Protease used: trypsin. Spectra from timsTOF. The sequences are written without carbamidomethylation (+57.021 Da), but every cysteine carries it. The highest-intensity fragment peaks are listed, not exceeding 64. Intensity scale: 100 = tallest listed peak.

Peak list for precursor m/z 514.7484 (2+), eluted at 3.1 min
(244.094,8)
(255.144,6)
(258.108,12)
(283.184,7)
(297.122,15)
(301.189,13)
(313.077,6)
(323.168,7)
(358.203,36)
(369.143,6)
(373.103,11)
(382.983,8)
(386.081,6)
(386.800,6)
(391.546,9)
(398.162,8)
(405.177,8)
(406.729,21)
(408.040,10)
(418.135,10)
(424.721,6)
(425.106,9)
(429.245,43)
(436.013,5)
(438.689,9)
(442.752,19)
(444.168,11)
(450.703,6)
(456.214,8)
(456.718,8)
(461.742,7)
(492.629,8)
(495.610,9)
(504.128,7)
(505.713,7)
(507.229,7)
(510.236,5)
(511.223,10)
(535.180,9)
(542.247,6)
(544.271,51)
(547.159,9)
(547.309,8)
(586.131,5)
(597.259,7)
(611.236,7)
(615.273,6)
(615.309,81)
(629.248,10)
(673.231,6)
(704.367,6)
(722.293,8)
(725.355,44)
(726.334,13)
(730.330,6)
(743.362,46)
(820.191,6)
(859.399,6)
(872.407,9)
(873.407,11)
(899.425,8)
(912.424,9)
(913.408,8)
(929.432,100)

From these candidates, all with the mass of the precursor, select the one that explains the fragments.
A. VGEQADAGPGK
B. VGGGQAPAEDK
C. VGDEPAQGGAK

VGEQADAGPGK, labeled A. The b and y ion matches total 8 for A, 2 for B and 2 for C.

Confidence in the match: 99%
Peak labels:
929.432 y(10)
615.309 y(7)
544.271 y(6)
743.362 y(8)
725.355 y(8)-H2O
429.245 y(5)
358.203 y(4)
301.189 y(3)
726.334 y(8)-NH3
258.108 internal-EQ
444.168 internal-EQAD
872.407 y(9)
244.094 internal-DAG
456.718 y(10)-H2O(2+) 13C
456.214 y(10)-H2O(2+)